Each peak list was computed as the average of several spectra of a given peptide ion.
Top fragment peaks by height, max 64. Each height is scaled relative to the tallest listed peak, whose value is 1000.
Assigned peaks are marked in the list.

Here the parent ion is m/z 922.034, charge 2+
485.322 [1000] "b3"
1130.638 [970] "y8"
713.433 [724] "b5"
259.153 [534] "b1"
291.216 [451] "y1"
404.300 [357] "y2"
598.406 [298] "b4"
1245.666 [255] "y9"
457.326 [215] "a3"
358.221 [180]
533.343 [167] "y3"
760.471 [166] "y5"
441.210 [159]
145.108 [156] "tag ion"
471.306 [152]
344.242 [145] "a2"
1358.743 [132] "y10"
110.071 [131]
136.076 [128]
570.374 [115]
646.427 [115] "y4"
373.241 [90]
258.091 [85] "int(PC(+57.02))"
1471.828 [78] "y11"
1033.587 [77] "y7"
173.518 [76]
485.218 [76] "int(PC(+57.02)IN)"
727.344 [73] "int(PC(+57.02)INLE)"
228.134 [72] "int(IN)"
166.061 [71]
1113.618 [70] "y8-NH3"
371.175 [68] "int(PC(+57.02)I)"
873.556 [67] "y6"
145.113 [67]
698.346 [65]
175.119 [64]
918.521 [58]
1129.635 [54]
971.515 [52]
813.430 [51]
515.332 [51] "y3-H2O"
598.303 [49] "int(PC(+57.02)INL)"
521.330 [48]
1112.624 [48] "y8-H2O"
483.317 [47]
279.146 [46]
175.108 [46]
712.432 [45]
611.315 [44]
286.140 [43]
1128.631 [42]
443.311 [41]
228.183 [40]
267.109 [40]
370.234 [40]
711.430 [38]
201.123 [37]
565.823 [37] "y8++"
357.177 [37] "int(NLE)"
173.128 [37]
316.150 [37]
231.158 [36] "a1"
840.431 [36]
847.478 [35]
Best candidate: (+144.10)-NILIDPC(+57.02)INLEIK(+144.10)
P(correct): 99%
Alternative assignments: -
Mods: an iTRAQ 4-plex tag on the N-terminus, carbamidomethylation on C7 and an iTRAQ 4-plex tag on K13 | Explained intensity: 75% | Bonds covered: 12 of 12 | Order not shown by the fragments: none

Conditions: Sample origin: Plasmodium falciparum. Frag. method: HCD.